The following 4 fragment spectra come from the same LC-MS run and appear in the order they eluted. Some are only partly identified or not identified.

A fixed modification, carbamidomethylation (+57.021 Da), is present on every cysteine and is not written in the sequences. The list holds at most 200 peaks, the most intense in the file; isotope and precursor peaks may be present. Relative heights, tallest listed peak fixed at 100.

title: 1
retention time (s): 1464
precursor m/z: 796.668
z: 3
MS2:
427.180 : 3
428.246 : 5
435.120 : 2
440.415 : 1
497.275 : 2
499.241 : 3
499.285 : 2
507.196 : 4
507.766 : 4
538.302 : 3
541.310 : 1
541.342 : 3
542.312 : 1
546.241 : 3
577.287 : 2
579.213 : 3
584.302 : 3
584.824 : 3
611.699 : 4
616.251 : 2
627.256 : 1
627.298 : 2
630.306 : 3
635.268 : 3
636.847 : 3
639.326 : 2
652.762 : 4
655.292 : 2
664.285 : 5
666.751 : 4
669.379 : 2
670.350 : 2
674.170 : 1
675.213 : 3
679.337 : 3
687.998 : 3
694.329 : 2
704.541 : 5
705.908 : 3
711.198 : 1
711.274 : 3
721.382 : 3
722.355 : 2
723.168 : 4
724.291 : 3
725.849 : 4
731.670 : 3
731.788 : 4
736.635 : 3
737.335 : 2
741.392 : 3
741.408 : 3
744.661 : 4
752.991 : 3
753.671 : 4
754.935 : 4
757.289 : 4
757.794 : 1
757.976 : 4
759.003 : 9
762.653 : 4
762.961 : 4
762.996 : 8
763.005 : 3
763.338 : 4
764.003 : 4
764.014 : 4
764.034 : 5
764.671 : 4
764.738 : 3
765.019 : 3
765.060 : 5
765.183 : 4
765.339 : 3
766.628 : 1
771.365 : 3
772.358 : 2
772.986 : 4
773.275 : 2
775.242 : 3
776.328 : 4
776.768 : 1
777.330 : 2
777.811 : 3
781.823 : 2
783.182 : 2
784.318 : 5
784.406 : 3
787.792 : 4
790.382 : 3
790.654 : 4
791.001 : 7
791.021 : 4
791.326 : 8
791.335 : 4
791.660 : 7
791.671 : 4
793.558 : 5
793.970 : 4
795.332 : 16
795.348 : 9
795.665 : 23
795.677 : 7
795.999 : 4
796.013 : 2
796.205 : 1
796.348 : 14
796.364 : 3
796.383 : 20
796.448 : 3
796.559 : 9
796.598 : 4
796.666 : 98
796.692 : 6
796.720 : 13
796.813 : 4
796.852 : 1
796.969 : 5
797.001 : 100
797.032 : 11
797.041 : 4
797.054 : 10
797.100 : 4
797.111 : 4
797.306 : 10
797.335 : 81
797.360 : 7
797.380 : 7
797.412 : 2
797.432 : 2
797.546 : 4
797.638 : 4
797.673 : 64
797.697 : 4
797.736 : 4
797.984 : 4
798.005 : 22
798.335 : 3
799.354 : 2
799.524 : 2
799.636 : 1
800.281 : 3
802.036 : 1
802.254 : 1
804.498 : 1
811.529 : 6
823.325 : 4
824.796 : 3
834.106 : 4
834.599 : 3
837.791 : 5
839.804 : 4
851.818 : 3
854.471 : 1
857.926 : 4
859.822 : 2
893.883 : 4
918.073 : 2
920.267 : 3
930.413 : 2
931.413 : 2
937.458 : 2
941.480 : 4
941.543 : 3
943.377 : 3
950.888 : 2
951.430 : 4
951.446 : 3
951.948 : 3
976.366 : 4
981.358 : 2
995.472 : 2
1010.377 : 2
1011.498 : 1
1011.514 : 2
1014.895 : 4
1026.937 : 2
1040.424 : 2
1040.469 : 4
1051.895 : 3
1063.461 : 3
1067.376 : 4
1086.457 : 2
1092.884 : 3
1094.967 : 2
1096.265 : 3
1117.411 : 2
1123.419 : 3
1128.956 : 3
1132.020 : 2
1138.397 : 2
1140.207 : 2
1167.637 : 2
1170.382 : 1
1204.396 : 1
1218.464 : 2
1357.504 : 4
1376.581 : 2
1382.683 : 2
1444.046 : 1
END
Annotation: 541.310 (y5); 670.350 (y6 +E); 741.392 (y7 +A); 854.471 (y8 +I); 584.302 (y11(2+) +PES); 1382.683 (y13 +NT); 772.986 (y19(3+)); 859.822 (b14(2+)); 1123.419 (b9-H3PO4); 1014.895 (b17-NH3(2+)); 764.014 (p-H3PO4(3+)); 790.654 (p-H2O(3+)); 791.001 (p-NH3(3+)); 796.666 (p(3+)); 791.335 (p-NH3(3+) iso1); 791.671 (p-NH3(3+) iso2)
Top candidate: AFCS(ph)HRS(ph)NTPESIAETPPAR
Estimated confidence: 0.15
Competing matches: AFCS(ph)HRSNT(ph)PESIAETPPAR, probability 0.15; AFCSHRSNT(ph)PES(ph)IAETPPAR, probability 0.10; AFCSHRS(ph)NT(ph)PESIAETPPAR, probability 0.05; none of these, probability 0.55
Observed mass: 2386.982 Da

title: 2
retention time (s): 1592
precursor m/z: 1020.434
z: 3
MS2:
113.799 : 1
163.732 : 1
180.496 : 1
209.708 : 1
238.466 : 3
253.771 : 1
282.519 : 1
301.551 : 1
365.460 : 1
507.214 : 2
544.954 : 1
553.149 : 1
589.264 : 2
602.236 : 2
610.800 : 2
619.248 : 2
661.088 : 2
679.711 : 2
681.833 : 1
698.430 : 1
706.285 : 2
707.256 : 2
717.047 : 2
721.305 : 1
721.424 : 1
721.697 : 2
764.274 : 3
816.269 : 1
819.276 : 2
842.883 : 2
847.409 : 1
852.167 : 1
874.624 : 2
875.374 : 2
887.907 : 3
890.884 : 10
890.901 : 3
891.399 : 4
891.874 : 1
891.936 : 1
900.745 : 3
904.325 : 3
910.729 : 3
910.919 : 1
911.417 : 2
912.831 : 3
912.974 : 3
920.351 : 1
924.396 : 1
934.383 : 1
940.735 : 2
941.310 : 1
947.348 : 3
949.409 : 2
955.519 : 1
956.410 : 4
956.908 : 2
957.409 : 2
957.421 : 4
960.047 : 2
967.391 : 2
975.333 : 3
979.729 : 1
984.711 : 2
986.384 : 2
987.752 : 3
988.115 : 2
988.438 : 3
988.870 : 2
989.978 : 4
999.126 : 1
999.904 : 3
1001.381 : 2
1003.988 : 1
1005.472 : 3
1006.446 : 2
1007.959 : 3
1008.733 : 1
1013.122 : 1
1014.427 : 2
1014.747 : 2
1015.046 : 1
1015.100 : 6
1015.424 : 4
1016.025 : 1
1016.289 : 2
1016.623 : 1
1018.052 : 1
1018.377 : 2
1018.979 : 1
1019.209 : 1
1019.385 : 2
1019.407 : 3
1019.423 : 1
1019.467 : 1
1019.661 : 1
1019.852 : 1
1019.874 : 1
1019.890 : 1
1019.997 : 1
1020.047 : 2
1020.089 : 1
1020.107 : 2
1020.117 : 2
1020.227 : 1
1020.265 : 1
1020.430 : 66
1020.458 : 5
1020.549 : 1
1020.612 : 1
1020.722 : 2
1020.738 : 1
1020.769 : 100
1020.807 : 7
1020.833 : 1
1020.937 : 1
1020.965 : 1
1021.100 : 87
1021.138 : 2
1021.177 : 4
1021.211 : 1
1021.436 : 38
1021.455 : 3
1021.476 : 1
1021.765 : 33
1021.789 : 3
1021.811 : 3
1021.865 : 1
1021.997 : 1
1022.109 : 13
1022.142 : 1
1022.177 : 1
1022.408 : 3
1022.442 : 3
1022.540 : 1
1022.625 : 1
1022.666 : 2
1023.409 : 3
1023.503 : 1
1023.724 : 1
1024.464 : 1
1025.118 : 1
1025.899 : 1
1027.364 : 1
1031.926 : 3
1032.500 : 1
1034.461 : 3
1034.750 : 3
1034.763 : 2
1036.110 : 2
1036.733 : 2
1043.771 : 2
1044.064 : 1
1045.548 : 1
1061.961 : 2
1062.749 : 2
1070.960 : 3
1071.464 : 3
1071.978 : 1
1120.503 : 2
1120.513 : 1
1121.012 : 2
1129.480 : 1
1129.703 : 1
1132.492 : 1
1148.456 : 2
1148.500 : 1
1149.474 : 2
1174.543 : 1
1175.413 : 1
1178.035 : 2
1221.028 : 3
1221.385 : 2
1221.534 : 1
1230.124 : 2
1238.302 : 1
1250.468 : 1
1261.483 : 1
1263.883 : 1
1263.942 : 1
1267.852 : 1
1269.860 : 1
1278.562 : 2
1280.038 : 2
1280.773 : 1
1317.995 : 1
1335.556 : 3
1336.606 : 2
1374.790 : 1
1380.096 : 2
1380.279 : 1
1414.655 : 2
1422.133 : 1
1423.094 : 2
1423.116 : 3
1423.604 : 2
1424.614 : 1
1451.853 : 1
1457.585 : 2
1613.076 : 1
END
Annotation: 890.884 (y15(2+)); 956.410 (y16(2+) +M); 1221.028 (y21(2+)); 1335.556 (y23(2+) +DN); 920.351 (b9); 1148.456 (b11 +EV); 1061.961 (y18-NH3(2+)); 1261.483 (b12-H2O); 949.409 (b18-H2O(2+)); 987.752 (p-H3PO4(3+)); 1014.427 (p-H2O(3+)); 1014.747 (p-NH3(3+)); 956.908 (y16(2+) iso1); 957.409 (y16(2+) iso2); 1221.534 (y21(2+) iso1)
Top candidate: NTSSDNSDVEVMPAQSPREDEESS(ph)IQK
Estimated confidence: 0.35
Competing matches: NTSSDNSDVEVMPAQSPREDEES(ph)SIQK, probability 0.15; NTSSDNSDVEVMPAQS(ph)PREDEESSIQK, probability 0.10; none of these, probability 0.40
Observed mass: 3058.280 Da

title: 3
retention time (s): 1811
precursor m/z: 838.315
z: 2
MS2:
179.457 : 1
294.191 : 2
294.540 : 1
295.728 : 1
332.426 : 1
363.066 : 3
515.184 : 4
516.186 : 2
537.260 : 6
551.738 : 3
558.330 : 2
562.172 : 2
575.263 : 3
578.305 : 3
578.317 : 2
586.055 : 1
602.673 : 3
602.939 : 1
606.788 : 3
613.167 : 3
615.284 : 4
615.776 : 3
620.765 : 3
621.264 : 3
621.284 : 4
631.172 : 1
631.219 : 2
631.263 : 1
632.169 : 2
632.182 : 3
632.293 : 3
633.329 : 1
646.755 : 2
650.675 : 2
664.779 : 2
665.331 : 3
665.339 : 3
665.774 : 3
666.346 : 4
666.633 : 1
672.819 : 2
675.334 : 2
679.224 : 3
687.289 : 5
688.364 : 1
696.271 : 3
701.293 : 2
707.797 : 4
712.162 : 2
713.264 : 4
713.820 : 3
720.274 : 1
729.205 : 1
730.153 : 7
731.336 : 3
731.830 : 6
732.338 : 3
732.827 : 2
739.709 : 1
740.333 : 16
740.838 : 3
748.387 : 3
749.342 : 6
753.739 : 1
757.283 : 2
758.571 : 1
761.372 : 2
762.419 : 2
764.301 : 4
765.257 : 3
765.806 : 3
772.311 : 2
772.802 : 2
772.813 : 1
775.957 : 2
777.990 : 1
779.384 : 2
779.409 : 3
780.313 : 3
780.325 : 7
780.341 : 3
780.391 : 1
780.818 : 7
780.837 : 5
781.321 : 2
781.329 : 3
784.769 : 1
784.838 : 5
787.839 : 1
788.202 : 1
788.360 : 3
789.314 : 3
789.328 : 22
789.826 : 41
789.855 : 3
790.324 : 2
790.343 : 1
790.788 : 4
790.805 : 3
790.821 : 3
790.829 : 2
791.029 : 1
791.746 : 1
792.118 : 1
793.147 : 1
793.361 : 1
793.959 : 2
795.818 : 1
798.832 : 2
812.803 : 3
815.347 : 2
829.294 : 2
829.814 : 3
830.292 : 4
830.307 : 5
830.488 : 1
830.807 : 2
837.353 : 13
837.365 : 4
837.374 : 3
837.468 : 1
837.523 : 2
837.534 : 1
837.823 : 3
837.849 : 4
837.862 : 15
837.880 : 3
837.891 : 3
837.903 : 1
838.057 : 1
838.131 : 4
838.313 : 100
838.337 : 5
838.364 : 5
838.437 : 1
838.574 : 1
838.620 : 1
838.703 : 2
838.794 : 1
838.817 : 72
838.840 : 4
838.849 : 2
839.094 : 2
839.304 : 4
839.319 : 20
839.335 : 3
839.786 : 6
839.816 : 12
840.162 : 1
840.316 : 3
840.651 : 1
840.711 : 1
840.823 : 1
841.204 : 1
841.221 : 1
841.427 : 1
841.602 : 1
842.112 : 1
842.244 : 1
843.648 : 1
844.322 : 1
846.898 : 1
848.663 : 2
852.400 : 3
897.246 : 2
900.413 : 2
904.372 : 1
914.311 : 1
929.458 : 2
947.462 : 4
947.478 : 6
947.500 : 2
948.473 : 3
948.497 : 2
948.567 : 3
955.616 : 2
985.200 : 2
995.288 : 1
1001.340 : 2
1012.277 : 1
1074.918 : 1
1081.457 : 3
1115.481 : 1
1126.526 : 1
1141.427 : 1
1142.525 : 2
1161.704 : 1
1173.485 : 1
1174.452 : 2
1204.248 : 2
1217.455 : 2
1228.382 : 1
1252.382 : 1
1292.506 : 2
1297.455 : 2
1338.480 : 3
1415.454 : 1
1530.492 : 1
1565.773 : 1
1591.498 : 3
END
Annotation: 578.305 (y4); 665.339 (y5 +S); 779.384 (y6 +N); 947.478 (y8 +PA); 1338.480 (y11 +S(ph)GS(ph)); 713.264 (y12(2+) +S); 897.246 (b8); 765.257 (b13(2+)); 761.372 (y6-H2O); 929.458 (y8-H2O); 537.260 (y10-H3PO4(2+)); 620.765 (y11-H3PO4(2+)); 707.797 (y13-H3PO4(2+)); 631.172 (b6-H3PO4); 789.328 (p-H3PO4(2+)); 829.294 (p-H2O(2+)); 829.814 (p-NH3(2+)); 838.313 (p(2+)); 621.264 (y11-H3PO4(2+) iso1); 789.826 (p-H3PO4(2+) iso1); 790.324 (p-H3PO4(2+) iso2)
Top candidate: YSSS(ph)GS(ph)PANSFHFK
Estimated confidence: 0.95
Explained intensity: 29% | Observed mass: 1674.615 Da

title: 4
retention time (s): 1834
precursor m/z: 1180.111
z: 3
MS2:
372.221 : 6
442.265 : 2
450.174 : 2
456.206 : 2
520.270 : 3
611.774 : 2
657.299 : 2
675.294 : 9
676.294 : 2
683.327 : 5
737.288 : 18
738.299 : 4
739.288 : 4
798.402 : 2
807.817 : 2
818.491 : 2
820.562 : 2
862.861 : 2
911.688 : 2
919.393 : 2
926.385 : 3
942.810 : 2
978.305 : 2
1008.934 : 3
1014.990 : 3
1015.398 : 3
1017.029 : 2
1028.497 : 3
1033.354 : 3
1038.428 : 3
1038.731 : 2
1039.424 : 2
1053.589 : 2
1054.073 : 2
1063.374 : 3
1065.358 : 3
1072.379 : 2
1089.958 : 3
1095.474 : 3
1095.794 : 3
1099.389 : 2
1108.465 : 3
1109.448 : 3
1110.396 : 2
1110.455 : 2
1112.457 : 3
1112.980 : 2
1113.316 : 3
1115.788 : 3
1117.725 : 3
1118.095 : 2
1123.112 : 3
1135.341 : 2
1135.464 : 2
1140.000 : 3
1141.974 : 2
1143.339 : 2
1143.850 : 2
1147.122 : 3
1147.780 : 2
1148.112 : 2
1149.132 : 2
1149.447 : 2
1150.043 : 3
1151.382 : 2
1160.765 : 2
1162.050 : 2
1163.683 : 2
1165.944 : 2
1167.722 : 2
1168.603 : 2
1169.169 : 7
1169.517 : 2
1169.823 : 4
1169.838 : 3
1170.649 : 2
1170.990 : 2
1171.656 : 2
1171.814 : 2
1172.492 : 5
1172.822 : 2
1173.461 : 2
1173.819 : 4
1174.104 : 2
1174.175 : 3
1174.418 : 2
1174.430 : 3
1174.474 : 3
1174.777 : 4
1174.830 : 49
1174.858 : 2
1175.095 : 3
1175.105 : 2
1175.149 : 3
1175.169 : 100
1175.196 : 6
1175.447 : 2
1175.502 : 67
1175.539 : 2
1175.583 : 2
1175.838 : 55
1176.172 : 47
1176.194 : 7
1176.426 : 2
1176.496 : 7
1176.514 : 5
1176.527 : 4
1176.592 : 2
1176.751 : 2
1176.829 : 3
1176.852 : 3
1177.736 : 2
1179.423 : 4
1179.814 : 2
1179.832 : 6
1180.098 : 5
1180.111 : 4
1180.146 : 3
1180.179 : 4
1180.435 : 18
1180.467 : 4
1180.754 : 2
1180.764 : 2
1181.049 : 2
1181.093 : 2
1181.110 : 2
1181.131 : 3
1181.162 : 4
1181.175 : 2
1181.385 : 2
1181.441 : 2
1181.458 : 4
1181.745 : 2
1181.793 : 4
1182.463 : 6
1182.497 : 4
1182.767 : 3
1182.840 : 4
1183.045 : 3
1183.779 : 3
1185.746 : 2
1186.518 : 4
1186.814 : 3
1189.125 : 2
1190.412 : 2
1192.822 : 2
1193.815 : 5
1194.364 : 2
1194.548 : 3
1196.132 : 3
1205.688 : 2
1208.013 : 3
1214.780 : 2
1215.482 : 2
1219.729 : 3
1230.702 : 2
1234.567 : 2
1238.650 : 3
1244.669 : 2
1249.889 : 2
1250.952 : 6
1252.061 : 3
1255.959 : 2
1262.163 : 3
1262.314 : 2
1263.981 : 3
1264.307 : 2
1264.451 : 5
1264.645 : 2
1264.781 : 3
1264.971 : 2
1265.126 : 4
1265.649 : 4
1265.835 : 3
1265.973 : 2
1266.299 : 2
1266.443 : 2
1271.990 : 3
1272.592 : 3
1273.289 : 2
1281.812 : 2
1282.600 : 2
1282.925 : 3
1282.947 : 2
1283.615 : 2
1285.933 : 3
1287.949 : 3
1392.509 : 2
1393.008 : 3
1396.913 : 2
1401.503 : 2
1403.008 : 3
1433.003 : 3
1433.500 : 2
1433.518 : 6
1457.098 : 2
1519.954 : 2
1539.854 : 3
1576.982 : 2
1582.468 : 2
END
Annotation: 450.174 (y3 +DCR); 737.288 (y6 +GTE); 1038.428 (y9 +DSV); 1109.448 (y10 +A); 611.774 (y11(2+) +L); 862.861 (y15(2+)); 1190.412 (y20(2+)); 675.294 (b8); 1174.104 (p-H2O(3+)); 1174.418 (p-NH3(3+)); 1180.098 (p(3+)); 676.294 (b8 iso1); 1039.424 (y9 iso1); 1110.455 (y10 iso1); 1174.430 (p-H2O(3+) iso1)
Top candidate: GPTSSSSAPEEEEEDDS(ph)EEEDLADSVGTEDCR
Estimated confidence: 0.35
Competing matches: GPTSSSS(ph)APEEEEEDDSEEEDLADSVGTEDCR, probability 0.05; GPTSSS(ph)SAPEEEEEDDSEEEDLADSVGTEDCR, probability 0.05; none of these, probability 0.55
Observed mass: 3537.311 Da

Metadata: Sample from Homo sapiens. Conditions of this sample: strain: HEK293T; material: cell lysate; extract: TiO2 phosphopeptide enrichment; genotype: GFP only (control). Enzymatic digestion was performed using trypsin.